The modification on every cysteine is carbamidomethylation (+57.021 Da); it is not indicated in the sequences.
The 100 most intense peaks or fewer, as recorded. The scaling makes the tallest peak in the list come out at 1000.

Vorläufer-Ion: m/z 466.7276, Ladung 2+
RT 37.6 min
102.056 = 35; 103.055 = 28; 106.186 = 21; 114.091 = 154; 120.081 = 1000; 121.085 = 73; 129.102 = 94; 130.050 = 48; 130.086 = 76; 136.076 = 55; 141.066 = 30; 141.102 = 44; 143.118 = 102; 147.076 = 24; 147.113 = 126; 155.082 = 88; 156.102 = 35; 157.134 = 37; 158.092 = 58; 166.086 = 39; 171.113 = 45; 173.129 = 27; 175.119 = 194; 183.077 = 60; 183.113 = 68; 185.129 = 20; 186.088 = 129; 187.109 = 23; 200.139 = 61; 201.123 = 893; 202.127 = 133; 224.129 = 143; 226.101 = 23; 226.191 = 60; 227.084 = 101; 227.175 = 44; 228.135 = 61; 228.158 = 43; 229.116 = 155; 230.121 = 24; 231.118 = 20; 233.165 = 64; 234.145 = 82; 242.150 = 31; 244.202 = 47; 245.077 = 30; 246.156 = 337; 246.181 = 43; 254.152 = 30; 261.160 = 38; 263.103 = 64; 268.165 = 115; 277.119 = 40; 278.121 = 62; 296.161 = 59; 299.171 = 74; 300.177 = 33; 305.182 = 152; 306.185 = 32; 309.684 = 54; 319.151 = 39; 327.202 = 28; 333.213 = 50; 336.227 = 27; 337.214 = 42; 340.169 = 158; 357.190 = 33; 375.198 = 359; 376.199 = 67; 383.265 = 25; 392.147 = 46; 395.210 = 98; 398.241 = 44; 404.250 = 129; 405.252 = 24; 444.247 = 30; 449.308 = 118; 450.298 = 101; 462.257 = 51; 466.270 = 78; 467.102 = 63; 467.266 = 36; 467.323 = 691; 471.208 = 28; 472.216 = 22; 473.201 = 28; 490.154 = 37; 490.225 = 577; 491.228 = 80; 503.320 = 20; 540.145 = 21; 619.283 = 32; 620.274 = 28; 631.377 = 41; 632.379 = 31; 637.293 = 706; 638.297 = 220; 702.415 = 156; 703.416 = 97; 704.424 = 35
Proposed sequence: [-17.0265]-QAIFDEAR (confident, 99%)
Modifications: cyclisation to pyroglutamate on the N-terminus; Molecular formula: C41H61N11O14; Bonds covered: 6 of 7; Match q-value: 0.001; Residues whose order the peaks leave open: Q1-A2
Ions assigned: 102.06 imm. E; 120.08 imm. F; 121.09 imm. F isotope; 155.08 a2; 157.13 internal AI-CO; 158.09 y1-NH3; 175.12 y1; 183.08 b2; 185.13 internal AI; 233.17 internal IF-CO; 245.08 internal DE; 246.16 y2; 261.16 internal IF; 263.10 internal FD; 268.17 a3; 296.16 b3; 319.15 y5++; 357.19 y3-H2O; 375.20 y3; 376.20 y3 isotope; 392.15 internal FDE; 472.22 y4-H2O; 473.20 y4-NH3; 490.23 y4; 491.23 y4 isotope; 619.28 y5-H2O; 620.27 y5-NH3; 637.29 y5; 638.30 y5 isotope
Probable co-eluting peptide: DLANIVASK [z=2] - 147.11 y1; 229.12 b2; 234.15 y2; 305.18 y3; 404.25 y4; 631.38 y6; 702.42 y7

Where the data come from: Protease for the digest: trypsin. MS instrument: Q Exactive HF | fragmentation: HCD.